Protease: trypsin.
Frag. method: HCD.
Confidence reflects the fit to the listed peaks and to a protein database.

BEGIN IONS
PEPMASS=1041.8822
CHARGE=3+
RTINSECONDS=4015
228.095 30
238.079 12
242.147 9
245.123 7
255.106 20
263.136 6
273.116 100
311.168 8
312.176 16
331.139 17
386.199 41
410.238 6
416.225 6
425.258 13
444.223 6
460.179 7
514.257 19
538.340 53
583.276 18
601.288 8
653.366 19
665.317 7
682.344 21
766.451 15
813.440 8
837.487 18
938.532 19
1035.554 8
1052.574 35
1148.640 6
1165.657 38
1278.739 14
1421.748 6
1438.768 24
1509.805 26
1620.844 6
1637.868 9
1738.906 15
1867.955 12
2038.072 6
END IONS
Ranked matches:
* (cam)-SQLQSVLLC(cam)GIETQAC(cam)ILNTALDLLHR, probability 75%
* something unlisted, probability 25%
Identified fragments:
internal QL	242.147
a2	245.123
b2-H2O	255.106
b2	273.116
y2	312.176
internal LC(cam)G	331.139
b3	386.199
y7-H2O++	410.238
y3	425.258
internal LLC(cam)G	444.223
internal C(cam)GIE	460.179
b4	514.257
y4	538.340
b5-H2O	583.276
b5	601.288
y5	653.366
b6-H2O	682.344
y6	766.451
b7	813.440
y7	837.487
y8	938.532
y9-NH3	1035.554
y9	1052.574
y10-NH3	1148.640
y10	1165.657
y11	1278.739
y12-NH3	1421.748
y12	1438.768
y13	1509.805
y14-NH3	1620.844
y14	1637.868
y15	1738.906
y16	1867.955
y18	2038.072